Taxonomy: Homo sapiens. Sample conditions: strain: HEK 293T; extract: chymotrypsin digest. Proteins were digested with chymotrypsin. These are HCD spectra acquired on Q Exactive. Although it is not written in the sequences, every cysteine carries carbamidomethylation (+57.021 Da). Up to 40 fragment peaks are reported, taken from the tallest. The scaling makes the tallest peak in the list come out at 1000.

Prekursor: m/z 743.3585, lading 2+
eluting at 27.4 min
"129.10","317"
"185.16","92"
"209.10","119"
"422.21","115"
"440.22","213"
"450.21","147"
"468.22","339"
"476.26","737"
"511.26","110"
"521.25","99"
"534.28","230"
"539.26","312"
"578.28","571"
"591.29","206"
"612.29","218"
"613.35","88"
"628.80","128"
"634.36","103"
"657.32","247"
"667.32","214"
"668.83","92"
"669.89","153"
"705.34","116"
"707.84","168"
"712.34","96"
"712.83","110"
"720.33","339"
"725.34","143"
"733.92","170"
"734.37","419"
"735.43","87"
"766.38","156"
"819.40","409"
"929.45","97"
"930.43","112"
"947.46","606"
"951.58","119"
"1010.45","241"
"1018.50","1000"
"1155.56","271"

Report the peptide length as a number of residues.
Its length is 14 residues.

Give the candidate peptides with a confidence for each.
ATGTHAQVEDGRLM
Confidence in the match: 99%

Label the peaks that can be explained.
internal HA 209.10
a5 440.22
b5-H2O 450.21
b5 468.22
y4 476.26
a6 511.26
b6-H2O 521.25
b6 539.26
y10^2 578.28
y5 591.29
b12^2 612.29
y11^2 628.80
y12^2 657.32
b7 667.32
b13^2 668.83
y13^2 707.84
y6 720.33
b8 766.38
y7 819.40
y8-H2O 929.45
y8-NH3 930.43
y8 947.46
b10 1010.45
y9 1018.50
y10 1155.56

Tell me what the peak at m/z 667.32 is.
m/z 667.32 is labelled b7, which refers to the first 7 residues (ATGTHAQ), charge 1+.

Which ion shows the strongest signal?
The ion y9 gives the peak at m/z 1018.50; it corresponds to the last 9 residues (AQVEDGRLM), charge 1+.

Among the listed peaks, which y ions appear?
y4, y5, y6, y7, y8, y9, y10, y11, y12 and y13.